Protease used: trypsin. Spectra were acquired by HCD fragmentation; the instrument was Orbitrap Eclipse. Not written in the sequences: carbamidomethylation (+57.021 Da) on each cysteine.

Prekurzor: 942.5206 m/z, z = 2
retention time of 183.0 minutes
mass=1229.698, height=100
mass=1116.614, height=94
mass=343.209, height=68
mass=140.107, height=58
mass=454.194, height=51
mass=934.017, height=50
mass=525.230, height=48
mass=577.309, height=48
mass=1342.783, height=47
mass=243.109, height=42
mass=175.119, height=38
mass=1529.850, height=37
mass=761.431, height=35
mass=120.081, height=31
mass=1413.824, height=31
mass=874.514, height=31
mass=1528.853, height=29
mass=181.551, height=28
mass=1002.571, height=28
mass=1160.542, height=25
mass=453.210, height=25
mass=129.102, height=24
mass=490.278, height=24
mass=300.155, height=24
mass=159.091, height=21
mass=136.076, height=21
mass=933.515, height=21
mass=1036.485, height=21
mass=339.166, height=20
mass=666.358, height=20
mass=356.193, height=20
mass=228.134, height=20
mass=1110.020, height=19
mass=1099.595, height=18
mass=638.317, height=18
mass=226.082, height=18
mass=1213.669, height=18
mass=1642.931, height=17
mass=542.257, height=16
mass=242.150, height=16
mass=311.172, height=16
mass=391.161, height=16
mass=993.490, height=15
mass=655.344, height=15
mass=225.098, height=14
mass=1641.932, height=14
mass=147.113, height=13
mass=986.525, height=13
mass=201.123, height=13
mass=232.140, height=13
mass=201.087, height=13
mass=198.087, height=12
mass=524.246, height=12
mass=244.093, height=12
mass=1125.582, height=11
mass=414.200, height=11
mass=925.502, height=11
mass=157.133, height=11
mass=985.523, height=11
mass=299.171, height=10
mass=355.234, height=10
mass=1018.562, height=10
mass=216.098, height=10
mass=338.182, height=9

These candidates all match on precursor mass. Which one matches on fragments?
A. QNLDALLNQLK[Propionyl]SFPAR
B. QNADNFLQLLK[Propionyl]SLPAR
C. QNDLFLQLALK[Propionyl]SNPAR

Candidate A. Looking at matched b and y ions, we get 17 for A, 4 for B and 5 for C.

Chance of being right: 90%
Fragment assignments: 175.12 y1, 343.21 y3, 490.28 y4, 577.31 y5, 761.43 y6, 874.51 y7, 1002.57 y8, 1116.61 y9, 1229.70 y10, 1342.78 y11, 1413.82 y12, 1528.85 y13, 1641.93 y14, 243.11 b2, 356.19 b3, 542.26 b5, 655.34 b6, 1099.60 y9-NH3, 225.10 b2-H2O, 226.08 b2-NH3, 338.18 b3-H2O, 339.17 b3-NH3, 453.21 b4-H2O, 454.19 b4-NH3, 524.25 b5-H2O, 525.23 b5-NH3, 638.32 b6-NH3, 933.52 precursor-H2O 2+, 228.13 int. NL, 242.15 int. QL, 300.16 int. LDA, 414.20 int. NLDA, 120.08 F immonium, 1529.85 y13 M+1, 1642.93 y14 M+1